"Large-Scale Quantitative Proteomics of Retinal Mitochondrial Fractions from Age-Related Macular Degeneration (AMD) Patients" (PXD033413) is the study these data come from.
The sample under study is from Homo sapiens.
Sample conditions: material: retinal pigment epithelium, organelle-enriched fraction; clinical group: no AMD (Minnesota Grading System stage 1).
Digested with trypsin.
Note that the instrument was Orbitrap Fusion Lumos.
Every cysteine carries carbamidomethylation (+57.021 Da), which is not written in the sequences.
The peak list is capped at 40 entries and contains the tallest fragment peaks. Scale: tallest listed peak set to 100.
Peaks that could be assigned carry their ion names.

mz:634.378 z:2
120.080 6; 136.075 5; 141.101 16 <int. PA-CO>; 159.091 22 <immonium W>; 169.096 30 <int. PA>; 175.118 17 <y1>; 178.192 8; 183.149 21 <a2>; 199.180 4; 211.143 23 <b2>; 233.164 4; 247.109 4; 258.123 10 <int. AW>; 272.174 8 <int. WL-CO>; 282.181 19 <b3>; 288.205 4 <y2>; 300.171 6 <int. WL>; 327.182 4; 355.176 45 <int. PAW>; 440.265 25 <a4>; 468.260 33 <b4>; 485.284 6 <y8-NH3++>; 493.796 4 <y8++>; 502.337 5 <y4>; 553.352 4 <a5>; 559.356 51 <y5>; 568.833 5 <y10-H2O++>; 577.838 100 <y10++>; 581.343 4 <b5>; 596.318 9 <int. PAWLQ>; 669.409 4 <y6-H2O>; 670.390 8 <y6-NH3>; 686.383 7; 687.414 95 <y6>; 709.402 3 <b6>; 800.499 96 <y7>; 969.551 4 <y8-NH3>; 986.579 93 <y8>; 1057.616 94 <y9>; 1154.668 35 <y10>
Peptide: IPAWLQGTLLR
Reliability: firm
Elemental formula: C60H98N16O14; Explained intensity: 95%; Protein: Beta,beta-carotene 15,15'-dioxygenase (BCO1, Q9HAY6); Observed mass: 1266.741 Da; Stretches of unproven order: T8-L9